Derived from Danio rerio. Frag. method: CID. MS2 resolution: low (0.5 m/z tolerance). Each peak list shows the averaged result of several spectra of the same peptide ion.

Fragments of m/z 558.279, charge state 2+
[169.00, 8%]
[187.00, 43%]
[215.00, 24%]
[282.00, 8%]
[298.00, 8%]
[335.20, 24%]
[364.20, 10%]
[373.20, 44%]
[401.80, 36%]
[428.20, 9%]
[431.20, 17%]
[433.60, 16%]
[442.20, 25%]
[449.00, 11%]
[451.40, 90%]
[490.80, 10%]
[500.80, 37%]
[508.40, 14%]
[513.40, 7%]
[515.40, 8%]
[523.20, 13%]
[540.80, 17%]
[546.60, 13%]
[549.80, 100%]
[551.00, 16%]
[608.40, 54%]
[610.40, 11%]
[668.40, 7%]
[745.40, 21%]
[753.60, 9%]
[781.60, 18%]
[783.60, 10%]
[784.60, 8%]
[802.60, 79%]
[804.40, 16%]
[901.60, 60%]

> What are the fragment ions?
335.20 y3, 608.40 y5, 745.40 y6, 373.20 y6^2+, 802.60 y7, 401.80 y7^2+, 901.60 y8, 451.40 y8^2+, 500.80 y9^2+, 215.00 b2, 508.40 b5, 668.40 b6, 781.60 b7, 187.00 a2

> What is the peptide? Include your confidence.
DVVGHC[Carbamidomethyl]ISTK
How sure: confident, 99%
Also possible: none

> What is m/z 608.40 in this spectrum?
m/z 608.40 is y5: the last 5 residues (CISTK), charge 1+.

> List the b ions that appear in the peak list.
b2, b5, b6 and b7.

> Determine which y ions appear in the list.
y3, y5, y6, y7, y8 and y9.